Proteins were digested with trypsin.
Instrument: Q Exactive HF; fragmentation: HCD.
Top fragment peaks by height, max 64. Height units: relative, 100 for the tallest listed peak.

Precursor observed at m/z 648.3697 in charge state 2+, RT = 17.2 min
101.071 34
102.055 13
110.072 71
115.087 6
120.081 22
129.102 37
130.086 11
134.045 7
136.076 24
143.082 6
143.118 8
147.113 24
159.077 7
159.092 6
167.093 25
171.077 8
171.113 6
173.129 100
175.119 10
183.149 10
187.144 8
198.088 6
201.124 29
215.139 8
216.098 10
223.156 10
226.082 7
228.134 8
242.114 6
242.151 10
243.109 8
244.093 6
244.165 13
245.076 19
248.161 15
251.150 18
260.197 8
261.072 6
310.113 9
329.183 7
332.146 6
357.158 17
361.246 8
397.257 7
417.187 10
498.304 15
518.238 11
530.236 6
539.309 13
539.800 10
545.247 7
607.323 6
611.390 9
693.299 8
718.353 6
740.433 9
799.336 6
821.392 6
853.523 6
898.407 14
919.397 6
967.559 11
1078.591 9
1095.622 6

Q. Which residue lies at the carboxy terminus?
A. Lysine, K.

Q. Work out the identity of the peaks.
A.
mz,ion
101.071,imm(Q)
102.055,imm(E)
110.072,imm(H)
129.102,y1-H2O+
130.086,y1-NH3+
147.113,y1+
173.129,a2+
187.144,internal-IT-CO
201.124,b2+
215.139,internal-IT
223.156,internal-IH-CO
228.134,internal-VQ
243.109,internal-QN
248.161,y2+
251.150,internal-IH
329.183,b3+
361.246,y3+
498.304,y4+
539.309,y9-H2O++
539.800,y9-NH3++
611.390,y5+
740.433,y6+
853.523,y7+
967.559,y8+
1078.591,y9-NH3+
1095.622,y9+

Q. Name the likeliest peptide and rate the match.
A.
1) TVQNLEIHITK (prob. 99%)

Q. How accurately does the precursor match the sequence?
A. Computed m/z 648.3695, giving +0.3 ppm error.